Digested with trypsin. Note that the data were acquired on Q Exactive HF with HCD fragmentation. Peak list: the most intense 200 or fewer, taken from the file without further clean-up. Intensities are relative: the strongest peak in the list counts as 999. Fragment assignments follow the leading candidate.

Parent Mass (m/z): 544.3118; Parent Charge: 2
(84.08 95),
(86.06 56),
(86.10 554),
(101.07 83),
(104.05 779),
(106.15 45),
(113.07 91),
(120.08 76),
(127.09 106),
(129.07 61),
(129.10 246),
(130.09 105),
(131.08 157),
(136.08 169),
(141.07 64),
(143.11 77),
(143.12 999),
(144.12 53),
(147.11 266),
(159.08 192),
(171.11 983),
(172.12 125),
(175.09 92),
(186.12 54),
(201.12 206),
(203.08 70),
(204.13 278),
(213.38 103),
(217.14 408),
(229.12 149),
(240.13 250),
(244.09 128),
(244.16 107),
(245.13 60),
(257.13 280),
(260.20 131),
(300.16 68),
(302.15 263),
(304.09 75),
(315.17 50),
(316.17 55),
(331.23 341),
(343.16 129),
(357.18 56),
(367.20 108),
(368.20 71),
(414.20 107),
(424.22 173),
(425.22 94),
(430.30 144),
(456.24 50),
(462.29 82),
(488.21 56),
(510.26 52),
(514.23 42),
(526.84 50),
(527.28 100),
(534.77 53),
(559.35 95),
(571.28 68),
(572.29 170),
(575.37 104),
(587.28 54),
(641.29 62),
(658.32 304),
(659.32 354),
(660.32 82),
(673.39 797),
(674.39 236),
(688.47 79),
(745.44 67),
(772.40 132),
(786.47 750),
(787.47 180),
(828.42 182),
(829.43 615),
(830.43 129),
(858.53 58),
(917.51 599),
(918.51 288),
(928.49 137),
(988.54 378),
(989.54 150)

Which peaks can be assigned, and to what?
147.11 is y1 +K | 260.20 is y2 +L | 331.23 is y3 +A | 430.30 is y4 +V | 559.35 is y5 +E | 673.39 is y6 +N | 786.47 is y7 +L | 917.51 is y8 +M | 988.54 is y9 +A | 171.11 is b2 +VA | 302.15 is b3 +M | 658.32 is b6 +LNE | 828.42 is b8 +VA | 129.10 is y1-H2O | 130.09 is y1-NH3 | 641.29 is b6-NH3 | 143.12 is a2 | 175.09 is internal-AM-CO | 201.12 is internal-EV-CO | 203.08 is internal-AM | 229.12 is internal-EV | 244.09 is internal-NE | 316.17 is internal-AML | 343.16 is internal-NEV | 357.18 is internal-LNE | 414.20 is internal-NEVA | 456.24 is internal-LNEV | 488.21 is internal-MLNE | 84.08 is K-NH3 immonium | 86.10 is L/I immonium | 104.05 is M immonium | 144.12 is a2 isotope | 172.12 is b2 isotope | 674.39 is y6 isotope | 787.47 is y7 isotope | 918.51 is y8 isotope | 989.54 is y9 isotope

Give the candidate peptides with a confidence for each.
VAMLNEVALK (very high, 99%)
Further peaks fit a co-eluting peptide: GTVGLSFGYGK (2+), giving 159.08 is b2 | 204.13 is y2 | 315.17 is b4 | 367.20 is y3 | 424.22 is y4 | 571.28 is y5